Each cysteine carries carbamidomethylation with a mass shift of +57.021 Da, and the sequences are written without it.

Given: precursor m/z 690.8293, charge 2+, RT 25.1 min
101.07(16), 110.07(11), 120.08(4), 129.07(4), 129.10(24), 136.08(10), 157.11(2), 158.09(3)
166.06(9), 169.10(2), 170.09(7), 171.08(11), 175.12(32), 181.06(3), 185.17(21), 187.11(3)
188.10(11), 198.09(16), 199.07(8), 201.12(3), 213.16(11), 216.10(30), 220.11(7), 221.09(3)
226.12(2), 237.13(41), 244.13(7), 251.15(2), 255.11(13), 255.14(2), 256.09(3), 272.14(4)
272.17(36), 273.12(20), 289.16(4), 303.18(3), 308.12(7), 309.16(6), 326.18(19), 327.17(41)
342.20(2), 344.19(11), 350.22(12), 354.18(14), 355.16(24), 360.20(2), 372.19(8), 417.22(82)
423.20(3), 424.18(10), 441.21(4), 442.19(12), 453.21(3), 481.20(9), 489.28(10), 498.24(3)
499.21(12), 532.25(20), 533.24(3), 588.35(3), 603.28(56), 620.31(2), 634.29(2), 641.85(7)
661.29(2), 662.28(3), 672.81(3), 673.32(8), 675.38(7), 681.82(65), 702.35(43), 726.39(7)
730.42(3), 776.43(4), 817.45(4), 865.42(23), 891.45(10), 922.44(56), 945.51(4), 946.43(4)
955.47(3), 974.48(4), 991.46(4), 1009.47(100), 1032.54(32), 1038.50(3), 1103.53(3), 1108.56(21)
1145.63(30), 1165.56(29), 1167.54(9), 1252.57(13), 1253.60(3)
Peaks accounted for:
a1	101.07
int GA	129.07
imm. Y	136.08
y1-H2O	157.11
y1-NH3	158.09
int VS-H2O	169.10
y1	175.12
int VS	187.11
a2	188.10
b2-H2O	198.09
b2-NH3	199.07
b2	216.10
int GY	221.09
int SGV-H2O	226.12
int SGV	244.13
b3-H2O	255.11
b3-NH3	256.09
y2-NH3	272.14
b3	273.12
y2	289.16
int SGY	308.12
a4	344.19
b4-H2O	354.18
b4-NH3	355.16
y3	360.20
b4	372.19
y4	417.22
b5-H2O	441.21
b5-NH3	442.19
y9-NH3 2+	453.21
b6-H2O	498.24
b6-NH3	499.21
y5	532.25
y6	603.28
b7-H2O	661.29
b7-NH3	662.28
precursor-H2O 2+	681.82
y7	702.35
y8	865.42
y9	922.44
b10-H2O	946.43
y10-H2O	991.46
y10	1009.47
y12	1165.56
Putative peptide: QSGVSGYVADGANR 0.99
Calculated mass: 1379.6430 Da | Bonds covered: 12 of 13 | Species: Frankia alni | Measured neutral mass: 1379.644 Da
Probably co-isolated: IVEM(+15.99)DTSVSVQR, charge 2, m/z 690.34; its peaks: b2 213.16, y2 303.18, b3 342.20, y4 489.28, y5 588.35, y6 675.38, y7 776.43, y8 891.45, y10 1167.54

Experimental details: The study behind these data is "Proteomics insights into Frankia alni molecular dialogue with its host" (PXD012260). Sample source (organism): Frankia alni ACN14a. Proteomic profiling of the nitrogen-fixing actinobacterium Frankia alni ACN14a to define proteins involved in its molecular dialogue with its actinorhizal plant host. Conditions of this sample: strain: ACN14a. Protein cleavage by trypsin. These spectra were measured on Q Exactive.